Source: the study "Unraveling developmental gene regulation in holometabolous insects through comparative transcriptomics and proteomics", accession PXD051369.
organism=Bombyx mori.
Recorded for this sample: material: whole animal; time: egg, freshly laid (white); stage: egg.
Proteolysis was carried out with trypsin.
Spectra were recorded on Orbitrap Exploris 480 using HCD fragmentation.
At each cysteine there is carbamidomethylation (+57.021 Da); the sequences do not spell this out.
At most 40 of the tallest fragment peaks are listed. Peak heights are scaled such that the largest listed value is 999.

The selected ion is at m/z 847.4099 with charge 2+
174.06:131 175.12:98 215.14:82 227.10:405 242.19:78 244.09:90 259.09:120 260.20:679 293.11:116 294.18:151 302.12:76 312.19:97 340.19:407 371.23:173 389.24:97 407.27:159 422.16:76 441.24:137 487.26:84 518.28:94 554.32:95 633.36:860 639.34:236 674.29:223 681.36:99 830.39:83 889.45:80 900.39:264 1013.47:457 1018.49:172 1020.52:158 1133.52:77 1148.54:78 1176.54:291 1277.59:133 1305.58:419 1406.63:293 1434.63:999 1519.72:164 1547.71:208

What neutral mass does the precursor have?
Neutral mass: 1692.805 Da; formula: (m/z − 1.00728) × 2.

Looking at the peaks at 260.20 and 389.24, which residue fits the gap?
Subtraction gives 129.04, which matches the residue mass of glutamate (E) (129.04).

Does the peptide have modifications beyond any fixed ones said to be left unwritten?
Yes, it carries acetylation on the N-terminus.

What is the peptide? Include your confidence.
  [+42.0106]-MQDTRPELYEEIK, 99%

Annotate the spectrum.
1434.63  b11
260.20  y2
1013.47  b8
1305.58  b10
340.19  internal PEL
227.10  internal PE
1406.63  a11
1176.54  b9
900.39  b7
639.34  y10²⁺
674.29  b5
1547.71  b12
371.23  y3-H2O
1519.72  a12
1020.52  y8
1277.59  a10
174.06  b1
259.09  internal EE
293.11  internal YE
681.36  y5
389.24  y3
518.28  y4
244.09  internal QD
242.19  y2-H2O
1148.54  a9
422.16  internal YEE
302.12  b2

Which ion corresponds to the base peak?
m/z 1434.63 is identified as b11, representing the first 11 residues (MQDTRPELYEE), charge 1+.

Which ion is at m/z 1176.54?
Ion b9 is the peak at m/z 1176.54: the first 9 residues (MQDTRPELY), charge 1+.

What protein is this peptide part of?
Vacuolar protein sorting-associated protein 28 homolog (A0A8R2M4U0), residues 1 to 13.

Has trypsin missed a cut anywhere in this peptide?
No.